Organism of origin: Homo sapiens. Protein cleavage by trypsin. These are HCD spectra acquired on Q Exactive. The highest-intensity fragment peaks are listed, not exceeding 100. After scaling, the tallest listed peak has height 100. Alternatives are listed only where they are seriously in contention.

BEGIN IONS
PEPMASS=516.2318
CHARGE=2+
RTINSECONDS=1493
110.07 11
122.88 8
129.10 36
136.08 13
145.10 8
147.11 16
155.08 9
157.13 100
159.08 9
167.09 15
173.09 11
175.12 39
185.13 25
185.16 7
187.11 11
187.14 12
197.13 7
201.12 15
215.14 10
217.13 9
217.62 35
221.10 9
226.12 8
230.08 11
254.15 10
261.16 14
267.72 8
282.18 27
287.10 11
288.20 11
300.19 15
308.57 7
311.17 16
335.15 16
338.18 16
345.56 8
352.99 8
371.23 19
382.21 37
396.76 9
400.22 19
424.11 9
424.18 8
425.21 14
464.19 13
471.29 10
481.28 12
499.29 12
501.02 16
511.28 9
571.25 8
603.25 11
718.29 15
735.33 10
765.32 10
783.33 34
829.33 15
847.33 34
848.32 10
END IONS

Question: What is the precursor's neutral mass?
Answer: First m/z − 1.00728, then × 2: 1030.449 Da.

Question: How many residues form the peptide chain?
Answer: The peptide is 8 residues long.

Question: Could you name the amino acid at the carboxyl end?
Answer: Lysine (K).

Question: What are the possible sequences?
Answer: AIEM[Oxidation]FM[Dioxidation]NK
Confidence in the match: 0.90

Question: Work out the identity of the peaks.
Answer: 147.11 (y_1+ +K), 261.16 (y_2+ +N), 424.18 (y_3+ +M[Dioxidation]), 571.25 (y_4+ +F), 718.29 (y_5+ +M[Oxidation]), 847.33 (y_6+ +E), 185.13 (b_2+ +AI), 129.10 (y_1-H2O+), 783.33 (y_6-CH4SO+), 829.33 (y_6-H2O+), 157.13 (a_2+)

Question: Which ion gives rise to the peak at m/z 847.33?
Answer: m/z 847.33 is y_6+: the last 6 residues (EMFMNK), charge 1+.

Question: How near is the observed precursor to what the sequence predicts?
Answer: The calculated m/z is 516.2305, so the error is +2.6 ppm.